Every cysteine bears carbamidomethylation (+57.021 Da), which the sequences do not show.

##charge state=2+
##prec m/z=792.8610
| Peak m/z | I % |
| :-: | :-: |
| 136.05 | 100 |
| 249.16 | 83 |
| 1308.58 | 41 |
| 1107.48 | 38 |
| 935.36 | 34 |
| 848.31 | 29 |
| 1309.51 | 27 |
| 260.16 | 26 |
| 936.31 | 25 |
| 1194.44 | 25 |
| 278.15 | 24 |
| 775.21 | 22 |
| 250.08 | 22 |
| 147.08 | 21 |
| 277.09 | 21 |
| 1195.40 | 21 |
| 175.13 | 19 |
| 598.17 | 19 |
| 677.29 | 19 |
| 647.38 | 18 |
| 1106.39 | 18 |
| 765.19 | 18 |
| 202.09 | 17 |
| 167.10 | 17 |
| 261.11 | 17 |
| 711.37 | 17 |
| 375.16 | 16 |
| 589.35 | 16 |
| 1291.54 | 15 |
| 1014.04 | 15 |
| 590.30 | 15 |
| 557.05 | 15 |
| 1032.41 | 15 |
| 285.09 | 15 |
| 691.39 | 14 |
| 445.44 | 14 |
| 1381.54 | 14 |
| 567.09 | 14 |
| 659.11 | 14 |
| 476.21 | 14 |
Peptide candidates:
1) IYNSGN(+0.98)SGNSNTDLK (85%)
2) IYN(+0.98)SGNSGNSNTDLK (10%)
3) IYNSGNSGN(+0.98)SNTDLK (5%)
Modifications: deamidation on N6 | Error: +0.7 ppm | Measured neutral mass: 1583.707 Da | Stretches of unproven order: I1-Y2, G5-N6, G8-N9
Peak annotations (top candidate): imm(Y) 136.05, y1 147.08, a2 249.16, y2 260.16, b2 277.09, y3 375.16, y4 476.21, y5 590.30, y12^2 598.17, y6 677.29, y8 848.31, y9 935.36, y9 iso1 936.31, y10-H2O 1032.41, y11 1107.48, y12 1194.44, y12 iso1 1195.40, y13-NH3 1291.54, y13 1308.58, y13 iso1 1309.51

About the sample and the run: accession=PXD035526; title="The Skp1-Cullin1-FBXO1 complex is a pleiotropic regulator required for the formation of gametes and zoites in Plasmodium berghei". Sample organism: Plasmodium berghei anka. Experimental condition: strain: ANKA; extract: anti-HA co-immunoprecipitation. The fragment scans are low resolution (about ±0.5 m/z).